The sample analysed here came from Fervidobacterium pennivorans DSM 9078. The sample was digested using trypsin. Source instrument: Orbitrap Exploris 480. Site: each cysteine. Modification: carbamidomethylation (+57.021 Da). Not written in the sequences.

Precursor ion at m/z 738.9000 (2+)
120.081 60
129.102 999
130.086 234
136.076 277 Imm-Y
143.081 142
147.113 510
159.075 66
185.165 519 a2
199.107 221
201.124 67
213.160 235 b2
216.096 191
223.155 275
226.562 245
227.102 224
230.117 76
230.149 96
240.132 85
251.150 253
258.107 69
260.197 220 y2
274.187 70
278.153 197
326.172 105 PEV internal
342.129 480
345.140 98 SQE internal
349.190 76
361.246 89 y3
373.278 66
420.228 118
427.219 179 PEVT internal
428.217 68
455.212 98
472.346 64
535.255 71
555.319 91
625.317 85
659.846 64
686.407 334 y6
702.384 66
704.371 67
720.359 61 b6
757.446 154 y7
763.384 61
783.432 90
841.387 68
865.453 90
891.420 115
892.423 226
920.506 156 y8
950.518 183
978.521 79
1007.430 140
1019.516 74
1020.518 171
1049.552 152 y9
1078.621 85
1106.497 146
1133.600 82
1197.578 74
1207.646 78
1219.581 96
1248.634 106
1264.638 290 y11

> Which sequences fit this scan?
IVSQEYAPEVTKL (secure, 99%)

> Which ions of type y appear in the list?
y2, y3, y6, y7, y8, y9 and y11.

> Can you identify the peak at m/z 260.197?
m/z 260.197 represents y2, namely the last 2 residues (KL), charge 1+.

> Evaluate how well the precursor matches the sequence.
The m/z should be 738.9009 in theory, so the error is -1.2 ppm.